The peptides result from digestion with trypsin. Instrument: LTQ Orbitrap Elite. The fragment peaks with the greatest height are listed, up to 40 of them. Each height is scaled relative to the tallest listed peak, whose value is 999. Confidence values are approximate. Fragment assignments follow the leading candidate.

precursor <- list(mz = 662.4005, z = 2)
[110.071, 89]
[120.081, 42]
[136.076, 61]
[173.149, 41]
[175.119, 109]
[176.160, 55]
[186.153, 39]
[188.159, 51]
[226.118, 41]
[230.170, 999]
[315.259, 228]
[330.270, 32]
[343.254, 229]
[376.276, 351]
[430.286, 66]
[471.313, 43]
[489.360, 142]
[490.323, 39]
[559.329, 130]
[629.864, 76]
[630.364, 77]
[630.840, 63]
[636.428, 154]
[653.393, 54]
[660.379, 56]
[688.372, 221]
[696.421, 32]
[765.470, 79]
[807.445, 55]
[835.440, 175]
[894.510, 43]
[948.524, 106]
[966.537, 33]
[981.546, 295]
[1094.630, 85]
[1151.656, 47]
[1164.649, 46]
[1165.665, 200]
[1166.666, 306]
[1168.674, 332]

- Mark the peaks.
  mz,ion
376.276,y1 +K[+229.1629]
489.360,y2 +L
636.428,y3 +F
765.470,y4 +E
894.510,y5 +E
981.546,y6 +S
343.254,b1 +[+229.1629]-I
430.286,b2 +S
559.329,b3 +E
688.372,b4 +E
835.440,b5 +F
948.524,b6 +L
315.259,a1
660.379,a4
807.445,a5
653.393,prec-H2O²⁺
120.081,imm F
230.170,whole tag

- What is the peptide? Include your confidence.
  [+229.1629]-ISEEFLK[+229.1629]
Reliability: 99%

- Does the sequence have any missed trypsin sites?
  The peptide contains none.

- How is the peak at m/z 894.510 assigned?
  The ion observed at m/z 894.510 is y5. It represents the last 5 residues (EEFLK), charge 1+.

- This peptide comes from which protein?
  Cationic amino acid transporter 2 (Slc7a2, B5D5N9), residues 220 to 226; the same sequence is also encoded elsewhere (other genes: 2).